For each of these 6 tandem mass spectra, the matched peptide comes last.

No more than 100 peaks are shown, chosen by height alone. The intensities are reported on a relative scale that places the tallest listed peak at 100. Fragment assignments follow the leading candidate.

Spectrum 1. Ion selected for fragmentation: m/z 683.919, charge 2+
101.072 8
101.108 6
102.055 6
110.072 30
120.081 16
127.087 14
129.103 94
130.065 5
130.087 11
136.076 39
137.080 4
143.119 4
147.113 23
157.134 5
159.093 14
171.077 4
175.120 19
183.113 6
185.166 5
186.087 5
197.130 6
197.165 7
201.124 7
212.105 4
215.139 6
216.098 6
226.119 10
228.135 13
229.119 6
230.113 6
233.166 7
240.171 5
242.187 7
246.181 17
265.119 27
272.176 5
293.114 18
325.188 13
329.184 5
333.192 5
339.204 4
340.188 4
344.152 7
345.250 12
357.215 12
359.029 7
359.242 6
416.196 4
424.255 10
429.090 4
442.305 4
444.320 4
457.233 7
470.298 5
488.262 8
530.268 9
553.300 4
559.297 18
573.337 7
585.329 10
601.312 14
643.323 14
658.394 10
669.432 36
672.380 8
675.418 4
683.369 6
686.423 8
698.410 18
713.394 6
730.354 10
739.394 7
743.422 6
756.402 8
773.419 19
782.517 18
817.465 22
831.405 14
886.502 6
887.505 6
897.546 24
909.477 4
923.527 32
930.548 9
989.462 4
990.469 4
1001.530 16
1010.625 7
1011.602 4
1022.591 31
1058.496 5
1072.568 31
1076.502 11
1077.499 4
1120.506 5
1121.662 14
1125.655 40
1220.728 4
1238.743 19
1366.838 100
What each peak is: 147.113 (y1 +K) | 246.181 (y2 +V) | 345.250 (y3 +V) | 444.320 (y4 +V) | 669.432 (y6 +PQ) | 782.517 (y7 +L) | 897.546 (y8 +D) | 1010.625 (y9 +I) | 1125.655 (y10 +D) | 1238.743 (y11 +L) | 242.187 (b2 +KL) | 357.215 (b3 +D) | 470.298 (b4 +I) | 585.329 (b5 +D) | 698.410 (b6 +L) | 923.527 (b8 +PQ) | 1022.591 (b9 +V) | 1121.662 (b10 +V) | 1220.728 (b11 +V) | 129.103 (y1-H2O) | 130.087 (y1-NH3) | 339.204 (b3-H2O) | 340.188 (b3-NH3) | 101.108 (a1) | 442.305 (a4) | 1366.838 (prec) | 325.188 (internal PQV) | 424.255 (internal PQVV) | 457.233 (internal LDID) | 101.072 (imm Q)
Top hit: KLDIDLPQVVVK (high)
PTMs: none
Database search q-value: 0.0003
Protein's organism: Enterobacter cloacae
Stretches of unproven order: P7-Q8

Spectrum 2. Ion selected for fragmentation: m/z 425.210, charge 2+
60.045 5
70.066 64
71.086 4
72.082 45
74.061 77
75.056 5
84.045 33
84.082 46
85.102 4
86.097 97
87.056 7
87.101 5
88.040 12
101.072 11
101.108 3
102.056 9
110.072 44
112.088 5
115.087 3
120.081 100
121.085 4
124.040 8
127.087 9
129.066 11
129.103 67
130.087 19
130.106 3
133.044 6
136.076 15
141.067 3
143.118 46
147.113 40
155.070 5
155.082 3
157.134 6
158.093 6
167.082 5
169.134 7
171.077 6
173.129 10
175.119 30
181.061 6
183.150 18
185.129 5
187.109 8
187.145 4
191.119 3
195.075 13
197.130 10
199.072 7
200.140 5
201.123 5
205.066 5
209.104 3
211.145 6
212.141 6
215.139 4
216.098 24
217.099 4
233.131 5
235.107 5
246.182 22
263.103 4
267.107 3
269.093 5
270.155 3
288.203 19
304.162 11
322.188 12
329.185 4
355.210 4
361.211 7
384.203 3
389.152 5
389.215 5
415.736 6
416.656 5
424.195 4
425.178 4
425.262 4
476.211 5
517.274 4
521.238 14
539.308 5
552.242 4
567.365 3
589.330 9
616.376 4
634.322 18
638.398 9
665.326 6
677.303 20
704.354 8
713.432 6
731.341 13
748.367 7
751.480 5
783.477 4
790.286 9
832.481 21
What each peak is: 147.113 (y1 +K) | 246.182 (y2 +V) | 361.211 (y3 +D) | 521.238 (y4 +C[Carbamidomethyl]) | 634.322 (y5 +L) | 748.367 (y6 +N) | 216.098 (b2 +TN) | 329.185 (b3 +L) | 129.103 (y1-H2O) | 130.087 (y1-NH3) | 731.341 (y6-NH3) | 199.072 (b2-NH3) | 74.061 (a1) | 389.152 (internal LC[Carbamidomethyl]D) | 72.082 (imm V) | 84.082 (imm K-NH3) | 86.097 (imm L/I) | 87.056 (imm N) | 88.040 (imm D) | 101.108 (imm K) | 133.044 (imm C(cam)) | 87.101 (imm L/I isotope) | 130.106 (y1-H2O isotope)
Top hit: TNLC[Carbamidomethyl]DVK (high)
PTMs: carbamidomethylation on C4
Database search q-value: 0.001
Protein's organism: Enterobacter cloacae
Stretches of unproven order: none

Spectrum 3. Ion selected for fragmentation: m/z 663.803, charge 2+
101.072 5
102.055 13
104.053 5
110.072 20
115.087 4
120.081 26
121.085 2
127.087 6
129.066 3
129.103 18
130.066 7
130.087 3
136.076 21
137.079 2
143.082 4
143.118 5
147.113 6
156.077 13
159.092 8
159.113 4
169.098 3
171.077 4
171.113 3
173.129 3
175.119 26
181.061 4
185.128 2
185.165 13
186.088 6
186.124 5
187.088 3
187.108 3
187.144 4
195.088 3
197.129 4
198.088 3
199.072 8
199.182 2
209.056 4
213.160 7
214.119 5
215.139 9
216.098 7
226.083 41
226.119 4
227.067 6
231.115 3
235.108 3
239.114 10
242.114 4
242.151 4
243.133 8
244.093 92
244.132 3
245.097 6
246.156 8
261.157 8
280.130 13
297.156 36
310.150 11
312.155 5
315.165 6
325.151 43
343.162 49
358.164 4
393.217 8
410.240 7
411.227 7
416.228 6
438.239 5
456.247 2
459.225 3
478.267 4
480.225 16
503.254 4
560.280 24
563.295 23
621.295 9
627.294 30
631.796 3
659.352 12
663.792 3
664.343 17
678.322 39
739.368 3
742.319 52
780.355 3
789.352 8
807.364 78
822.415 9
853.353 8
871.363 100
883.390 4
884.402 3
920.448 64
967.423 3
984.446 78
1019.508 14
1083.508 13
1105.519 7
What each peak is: 175.119 (y1 +R) | 246.156 (y2 +A) | 480.225 (y4 +SM[Oxidation]) | 627.294 (y5 +F) | 742.319 (y6 +D) | 871.363 (y7 +E) | 984.446 (y8 +I) | 1083.508 (y9 +V) | 244.093 (b2 +EN) | 343.162 (b3 +V) | 456.247 (b4 +I) | 416.228 (y4-CH4SO) | 563.295 (y5-CH4SO) | 678.322 (y6-CH4SO) | 807.364 (y7-CH4SO) | 853.353 (y7-H2O) | 920.448 (y8-CH4SO) | 967.423 (y8-NH3) | 226.083 (b2-H2O) | 227.067 (b2-NH3) | 325.151 (b3-H2O) | 438.239 (b4-H2O) | 102.055 (a1) | 216.098 (a2) | 315.165 (a3) | 185.165 (internal VI-CO) | 186.124 (internal NV-CO) | 213.160 (internal VI) | 214.119 (internal NV) | 215.139 (internal IE-CO) | 235.108 (internal FS) | 243.133 (internal IE) | 358.164 (internal IED) | 104.053 (imm M) | 120.081 (imm F) | 121.085 (imm F isotope) | 245.097 (b2 isotope)
Top hit: ENVIEDFSM[Oxidation]AR (high)
PTMs: oxidation on M9
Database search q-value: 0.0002
Stretches of unproven order: E1-N2, S8-M9

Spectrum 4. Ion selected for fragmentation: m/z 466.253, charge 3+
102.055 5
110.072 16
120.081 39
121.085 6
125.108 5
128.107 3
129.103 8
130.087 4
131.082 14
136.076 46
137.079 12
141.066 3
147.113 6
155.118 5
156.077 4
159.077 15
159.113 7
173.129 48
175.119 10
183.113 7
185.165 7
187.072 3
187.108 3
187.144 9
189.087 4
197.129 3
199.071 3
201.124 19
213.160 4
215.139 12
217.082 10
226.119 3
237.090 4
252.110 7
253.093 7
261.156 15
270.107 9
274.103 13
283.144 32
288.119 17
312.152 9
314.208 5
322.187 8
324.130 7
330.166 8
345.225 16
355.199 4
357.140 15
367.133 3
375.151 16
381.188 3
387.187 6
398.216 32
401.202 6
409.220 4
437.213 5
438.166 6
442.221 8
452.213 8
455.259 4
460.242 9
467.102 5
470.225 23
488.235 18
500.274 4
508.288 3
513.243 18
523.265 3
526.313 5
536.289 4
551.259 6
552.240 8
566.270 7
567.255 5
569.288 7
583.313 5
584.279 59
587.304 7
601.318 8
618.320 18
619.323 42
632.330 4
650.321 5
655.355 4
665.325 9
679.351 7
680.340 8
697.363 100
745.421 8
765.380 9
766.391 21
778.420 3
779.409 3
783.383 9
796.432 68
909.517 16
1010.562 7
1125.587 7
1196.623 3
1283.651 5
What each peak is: 147.113 (y1 +K) | 261.156 (y2 +N) | 131.082 (y2++) | 398.216 (y3 +H) | 513.243 (y4 +D) | 584.279 (y5 +A) | 697.363 (y6 +I) | 796.432 (y7 +V) | 909.517 (y8 +L) | 455.259 (y8++) | 1010.562 (y9 +T) | 1125.587 (y10 +D) | 1196.623 (y11 +A) | 1283.651 (y12 +S) | 201.124 (b2 +LS) | 387.187 (b4 +AD) | 488.235 (b5 +T) | 601.318 (b6 +L) | 129.103 (y1-H2O) | 130.087 (y1-NH3) | 381.188 (y3-NH3) | 566.270 (y5-H2O) | 567.255 (y5-NH3) | 679.351 (y6-H2O) | 680.340 (y6-NH3) | 778.420 (y7-H2O) | 779.409 (y7-NH3) | 183.113 (b2-H2O) | 470.225 (b5-H2O) | 583.313 (b6-H2O) | 173.129 (a2) | 460.242 (a5) | 141.066 (internal SA-H2O) | 159.077 (internal SA) | 185.165 (internal LV-CO) | 187.072 (internal AD) | 187.144 (internal TL-CO) | 189.087 (internal DT-CO) | 197.129 (internal TL-H2O) | 199.071 (internal DT-H2O) | 213.160 (internal LV) | 215.139 (internal TL) | 217.082 (internal DT) | 252.110 (internal HN) | 253.093 (internal DH) | 270.107 (internal ADT-H2O) | 274.103 (internal SAD) | 288.119 (internal ADT) | 314.208 (internal TLV) | 324.130 (internal ADH) | 330.166 (internal DTL) | 367.133 (internal DHN) | 375.151 (internal SADT) | 401.202 (internal ADTL) | 437.213 (internal IADH) | 110.072 (imm H)
Top hit: LSADTLVIADHNK (high)
PTMs: none
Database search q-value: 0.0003
Protein's organism: Enterobacter cloacae
Stretches of unproven order: none

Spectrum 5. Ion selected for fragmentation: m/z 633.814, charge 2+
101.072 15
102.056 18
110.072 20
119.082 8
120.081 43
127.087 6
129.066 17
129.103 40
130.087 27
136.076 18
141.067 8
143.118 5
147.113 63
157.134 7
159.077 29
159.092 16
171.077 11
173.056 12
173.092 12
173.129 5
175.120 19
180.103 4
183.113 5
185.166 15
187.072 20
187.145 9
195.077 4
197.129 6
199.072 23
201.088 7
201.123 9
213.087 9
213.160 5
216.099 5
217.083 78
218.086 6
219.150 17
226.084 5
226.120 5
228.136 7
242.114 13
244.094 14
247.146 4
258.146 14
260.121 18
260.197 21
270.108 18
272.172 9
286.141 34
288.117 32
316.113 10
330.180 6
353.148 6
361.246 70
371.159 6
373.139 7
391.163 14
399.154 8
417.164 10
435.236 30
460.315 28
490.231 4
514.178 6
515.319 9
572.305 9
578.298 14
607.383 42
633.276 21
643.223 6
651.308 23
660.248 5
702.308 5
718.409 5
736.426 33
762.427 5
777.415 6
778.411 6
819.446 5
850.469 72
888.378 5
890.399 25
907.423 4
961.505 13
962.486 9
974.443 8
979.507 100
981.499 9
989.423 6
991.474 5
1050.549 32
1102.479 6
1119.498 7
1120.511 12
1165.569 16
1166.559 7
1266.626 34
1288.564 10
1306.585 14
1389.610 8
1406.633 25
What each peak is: 147.113 (y1 +K) | 260.197 (y2 +I) | 361.246 (y3 +T) | 762.427 (y6 +C[Carbamidomethyl]QL) | 391.163 (b3 +QFD) | 1120.511 (b9) | 129.103 (y1-H2O) | 130.087 (y1-NH3) | 888.378 (b7-H2O) | 989.423 (b8-H2O) | 101.072 (a1) | 1266.626 (prec) | 120.081 (imm F)
Top hit: QFDNC[Carbamidomethyl]QLTIK (high)
PTMs: carbamidomethylation on C5
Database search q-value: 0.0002
Protein's organism: Enterobacter cloacae
Stretches of unproven order: Q1-D3, C5-L7

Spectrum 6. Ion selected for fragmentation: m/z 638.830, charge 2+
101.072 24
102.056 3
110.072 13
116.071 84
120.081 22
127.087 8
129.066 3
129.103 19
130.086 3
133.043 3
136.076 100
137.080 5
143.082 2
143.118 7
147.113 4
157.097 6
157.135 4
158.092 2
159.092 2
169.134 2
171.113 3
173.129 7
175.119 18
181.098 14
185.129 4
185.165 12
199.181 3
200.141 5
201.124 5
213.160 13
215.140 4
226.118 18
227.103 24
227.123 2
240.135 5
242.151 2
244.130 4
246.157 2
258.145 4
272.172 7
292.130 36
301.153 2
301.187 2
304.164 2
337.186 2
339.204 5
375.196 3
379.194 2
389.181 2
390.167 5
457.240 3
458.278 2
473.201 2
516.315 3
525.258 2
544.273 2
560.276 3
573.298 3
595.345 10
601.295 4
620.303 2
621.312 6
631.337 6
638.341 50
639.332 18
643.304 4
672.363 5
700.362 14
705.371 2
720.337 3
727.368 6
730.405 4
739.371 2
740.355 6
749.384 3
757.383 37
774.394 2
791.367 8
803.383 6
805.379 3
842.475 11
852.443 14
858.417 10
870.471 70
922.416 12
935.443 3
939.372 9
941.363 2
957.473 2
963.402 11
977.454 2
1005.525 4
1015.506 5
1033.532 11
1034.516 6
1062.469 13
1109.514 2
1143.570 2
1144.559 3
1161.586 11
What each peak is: 116.071 (y1 +P) | 244.130 (y2 +Q) | 935.443 (y9) | 457.240 (b4) | 544.273 (b5 +S) | 601.295 (b6 +G) | 301.153 (b6++) | 700.362 (b7 +V) | 757.383 (b8 +G) | 379.194 (b8++) | 870.471 (b9 +I) | 1033.532 (b10 +Y) | 1161.586 (b11 +Q) | 226.118 (y2-H2O) | 227.103 (y2-NH3) | 389.181 (y3-H2O) | 390.167 (y3-NH3) | 560.276 (y5-NH3) | 803.383 (y8-NH3) | 739.371 (b8-H2O) | 740.355 (b8-NH3) | 1015.506 (b10-H2O) | 1143.570 (b11-H2O) | 1144.559 (b11-NH3) | 573.298 (a6) | 842.475 (a9) | 129.103 (internal GV-CO) | 143.118 (internal GI-CO) | 157.097 (internal GV) | 171.113 (internal GI) | 292.130 (internal YQ) | 101.072 (imm Q) | 136.076 (imm Y) | 137.080 (imm Y isotope) | 227.123 (y2-H2O isotope)
Top hit: KVNDSGVGIYQP (high)
PTMs: none
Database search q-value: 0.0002
Protein's organism: Enterobacter cloacae
Stretches of unproven order: K1-N3

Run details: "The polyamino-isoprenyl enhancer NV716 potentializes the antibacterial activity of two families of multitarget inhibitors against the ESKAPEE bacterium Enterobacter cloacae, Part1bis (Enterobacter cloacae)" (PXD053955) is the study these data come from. The sample was sourced from Enterobacter cloacae. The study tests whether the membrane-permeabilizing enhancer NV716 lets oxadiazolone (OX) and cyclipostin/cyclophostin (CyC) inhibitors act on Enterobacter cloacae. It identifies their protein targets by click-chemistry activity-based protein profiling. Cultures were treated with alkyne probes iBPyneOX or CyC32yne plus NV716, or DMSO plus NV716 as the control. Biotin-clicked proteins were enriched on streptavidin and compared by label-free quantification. Cleavage enzyme: trypsin. The peptides were measured on Q Exactive Plus. Note that fragments of known charge are reported as if singly charged.